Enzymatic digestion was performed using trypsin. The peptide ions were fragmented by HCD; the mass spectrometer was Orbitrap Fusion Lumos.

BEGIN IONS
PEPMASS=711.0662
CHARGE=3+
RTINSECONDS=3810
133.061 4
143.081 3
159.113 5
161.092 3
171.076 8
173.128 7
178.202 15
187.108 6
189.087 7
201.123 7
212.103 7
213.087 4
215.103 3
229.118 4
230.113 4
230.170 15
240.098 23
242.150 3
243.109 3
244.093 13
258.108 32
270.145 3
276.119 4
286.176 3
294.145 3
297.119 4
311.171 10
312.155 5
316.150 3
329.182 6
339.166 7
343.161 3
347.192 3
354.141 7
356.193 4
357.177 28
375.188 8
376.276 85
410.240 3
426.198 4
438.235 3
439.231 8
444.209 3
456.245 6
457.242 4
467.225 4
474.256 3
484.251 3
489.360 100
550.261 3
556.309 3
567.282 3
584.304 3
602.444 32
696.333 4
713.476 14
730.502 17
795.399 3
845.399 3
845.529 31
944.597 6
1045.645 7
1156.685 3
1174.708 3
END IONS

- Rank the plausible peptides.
  STSVVEQGGIQTVDQLIK[TMT6plex]
Chance of being right: 0.99

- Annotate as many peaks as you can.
  376.276 is y1, 489.360 is y2, 602.444 is y3, 730.502 is y4, 845.529 is y5, 944.597 is y6, 1045.645 is y7, 189.087 is b2, 276.119 is b3, 375.188 is b4, 474.256 is b5, 845.399 is b9, 713.476 is y4-NH3, 1156.685 is y8-NH3, 171.076 is b2-H2O, 258.108 is b3-H2O, 357.177 is b4-H2O, 456.245 is b5-H2O, 161.092 is a2, 347.192 is a4, 159.113 is internal SV-CO, 173.128 is internal TV-CO, 187.108 is internal SV, 201.123 is internal TV, 212.103 is internal QT-H2O, 215.103 is internal VD, 229.118 is internal VE, 230.113 is internal QT, 242.150 is internal IQ, 243.109 is internal QGG, 244.093 is internal DQ, 286.176 is internal SVV, 311.171 is internal QTV-H2O, 316.150 is internal TVD, 329.182 is internal QTV, 343.161 is internal VDQ, 356.193 is internal QGGI, 444.209 is internal QTVD, 230.170 is tag ion

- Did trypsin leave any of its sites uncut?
  None present.

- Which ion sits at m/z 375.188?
  The m/z 375.188 peak is b4, meaning the first 4 residues (STSV), charge 1+.

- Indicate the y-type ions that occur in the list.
  y1, y2, y3, y4, y5, y6 and y7.